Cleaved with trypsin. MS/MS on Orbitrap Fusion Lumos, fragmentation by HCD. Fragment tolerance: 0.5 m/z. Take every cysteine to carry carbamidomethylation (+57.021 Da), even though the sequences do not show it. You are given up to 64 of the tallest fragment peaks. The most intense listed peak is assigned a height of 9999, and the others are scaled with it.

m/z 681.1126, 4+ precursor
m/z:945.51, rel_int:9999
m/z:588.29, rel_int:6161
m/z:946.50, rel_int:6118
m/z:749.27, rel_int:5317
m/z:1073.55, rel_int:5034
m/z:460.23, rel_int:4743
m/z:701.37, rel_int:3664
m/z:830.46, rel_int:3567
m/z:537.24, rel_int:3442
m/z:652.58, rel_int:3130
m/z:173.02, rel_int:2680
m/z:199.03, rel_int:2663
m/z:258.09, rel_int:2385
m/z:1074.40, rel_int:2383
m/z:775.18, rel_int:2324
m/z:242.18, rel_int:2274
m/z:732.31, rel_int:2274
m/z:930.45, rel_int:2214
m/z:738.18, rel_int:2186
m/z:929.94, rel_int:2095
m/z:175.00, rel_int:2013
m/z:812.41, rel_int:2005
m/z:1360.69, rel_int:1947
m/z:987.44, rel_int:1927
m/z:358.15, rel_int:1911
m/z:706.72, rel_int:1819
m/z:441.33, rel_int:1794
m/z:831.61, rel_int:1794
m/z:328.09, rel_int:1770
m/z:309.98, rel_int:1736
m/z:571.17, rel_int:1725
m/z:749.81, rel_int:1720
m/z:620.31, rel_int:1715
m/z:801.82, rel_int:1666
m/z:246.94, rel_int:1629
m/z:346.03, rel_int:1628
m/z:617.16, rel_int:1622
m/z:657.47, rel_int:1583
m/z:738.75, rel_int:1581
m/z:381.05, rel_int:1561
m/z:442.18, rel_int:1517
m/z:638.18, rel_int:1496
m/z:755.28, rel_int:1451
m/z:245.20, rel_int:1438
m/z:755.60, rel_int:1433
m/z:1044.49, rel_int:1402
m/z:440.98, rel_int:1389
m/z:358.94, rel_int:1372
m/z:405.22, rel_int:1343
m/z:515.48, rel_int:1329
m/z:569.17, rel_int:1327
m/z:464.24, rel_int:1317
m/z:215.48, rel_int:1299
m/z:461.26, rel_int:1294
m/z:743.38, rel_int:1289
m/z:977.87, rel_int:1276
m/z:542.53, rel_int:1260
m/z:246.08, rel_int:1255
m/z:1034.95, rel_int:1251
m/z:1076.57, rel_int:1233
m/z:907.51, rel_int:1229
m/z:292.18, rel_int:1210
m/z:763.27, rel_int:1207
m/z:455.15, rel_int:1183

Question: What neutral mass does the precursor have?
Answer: Applying (m/z − 1.00728) × 4 yields 2720.421 Da.

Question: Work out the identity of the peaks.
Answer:
y_1: 175.00
b_2-H2O: 199.03
b_3-H2O: 328.09
b_3: 346.03
y_4: 460.23
y_4 isotope: 461.26
y_9 2+: 537.24
b_5-H2O: 569.17
y_5: 588.29
y_16 3+: 620.31
y_6: 701.37
b_6-H2O: 732.31
y_14 2+: 801.82
y_7-H2O or b_21 3+: 812.41
y_7: 830.46
y_7 isotope: 831.61
y_16 2+: 930.45
y_8: 945.51
y_9: 1073.55
y_9 isotope: 1074.40
y_12: 1360.69

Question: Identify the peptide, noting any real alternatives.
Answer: ESEIQYLKQEISSLKDELQTALR
Confidence in the match: 99%